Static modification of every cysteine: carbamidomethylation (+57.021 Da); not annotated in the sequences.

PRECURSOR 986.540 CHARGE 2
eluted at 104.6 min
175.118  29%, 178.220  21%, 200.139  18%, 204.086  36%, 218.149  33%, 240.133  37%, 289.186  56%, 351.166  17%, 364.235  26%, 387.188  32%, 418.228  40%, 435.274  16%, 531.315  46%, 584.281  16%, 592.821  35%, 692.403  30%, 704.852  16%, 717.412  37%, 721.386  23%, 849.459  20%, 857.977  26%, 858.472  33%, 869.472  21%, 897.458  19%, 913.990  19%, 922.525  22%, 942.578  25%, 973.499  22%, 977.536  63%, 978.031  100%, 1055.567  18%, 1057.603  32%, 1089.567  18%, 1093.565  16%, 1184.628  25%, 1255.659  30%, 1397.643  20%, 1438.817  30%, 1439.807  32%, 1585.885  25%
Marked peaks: 218.149 [y2 +AK], 289.186 [y3 +A], 418.228 [y4 +E], 531.315 [y5 +L], 717.412 [y7 +SV], 1438.817 [y14], 1585.885 [y15 +F], 857.977 [y16^2+ +E], 387.188 [b3 +EKE], 1255.659 [b11], 721.386 [b13^2+ +SV], 200.139 [y2-H2O], 849.459 [y16-NH3^2+], 240.133 [b2-H2O], 897.458 [b8-H2O], 869.472 [b16-NH3^2+], 977.536 [precursor-H2O^2+], 978.031 [precursor-NH3^2+], 858.472 [y16^2+ isotope]
Interpretation: EKEFGD[Dehydrated]KVNLLSVLEAAK - 35%
Measured neutral mass: 1971.065 Da

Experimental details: The material is from Homo sapiens. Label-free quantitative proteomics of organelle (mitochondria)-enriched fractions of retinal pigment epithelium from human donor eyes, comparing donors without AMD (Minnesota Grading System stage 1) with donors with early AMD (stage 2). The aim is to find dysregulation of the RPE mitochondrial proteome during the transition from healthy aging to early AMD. The sample: material: retinal pigment epithelium, organelle-enriched fraction; clinical group: early AMD (Minnesota Grading System stage 2). Proteins were cut into peptides with trypsin. Instrument: Orbitrap Fusion Lumos.